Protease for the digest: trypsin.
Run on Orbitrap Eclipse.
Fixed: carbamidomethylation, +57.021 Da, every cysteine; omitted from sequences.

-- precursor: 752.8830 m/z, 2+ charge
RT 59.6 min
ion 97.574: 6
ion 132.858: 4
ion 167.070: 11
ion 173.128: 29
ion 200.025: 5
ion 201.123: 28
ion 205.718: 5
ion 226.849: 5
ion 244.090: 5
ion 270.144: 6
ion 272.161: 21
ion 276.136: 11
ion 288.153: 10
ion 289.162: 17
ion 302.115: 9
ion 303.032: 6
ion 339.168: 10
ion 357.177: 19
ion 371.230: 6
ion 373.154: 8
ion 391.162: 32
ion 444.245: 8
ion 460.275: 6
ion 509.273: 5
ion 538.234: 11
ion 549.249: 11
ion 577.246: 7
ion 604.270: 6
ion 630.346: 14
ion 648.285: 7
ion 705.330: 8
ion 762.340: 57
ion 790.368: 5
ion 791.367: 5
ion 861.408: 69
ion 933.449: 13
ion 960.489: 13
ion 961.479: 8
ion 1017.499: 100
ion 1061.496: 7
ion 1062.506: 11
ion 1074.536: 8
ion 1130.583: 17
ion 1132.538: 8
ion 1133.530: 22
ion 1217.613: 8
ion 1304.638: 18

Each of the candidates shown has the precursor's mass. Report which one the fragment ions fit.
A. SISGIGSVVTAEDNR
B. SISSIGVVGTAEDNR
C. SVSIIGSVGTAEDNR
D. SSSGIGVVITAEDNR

Which one? B, SISSIGVVGTAEDNR. Matching b and y ions: 6 for A, 10 for B, 4 for C and 2 for D.

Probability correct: 99%
Fragment annotation:
- y(2)+, 289.162
- y(5)+, 604.270
- y(7)+, 762.340
- y(8)+, 861.408
- y(10)+, 1017.499
- y(11)+, 1130.583
- y(12)+, 1217.613
- y(13)+, 1304.638
- b(2)+, 201.123
- b(3)+, 288.153
- b(3)-H2O+, 270.144
- b(4)-H2O+, 357.177
- a(2)+, 173.128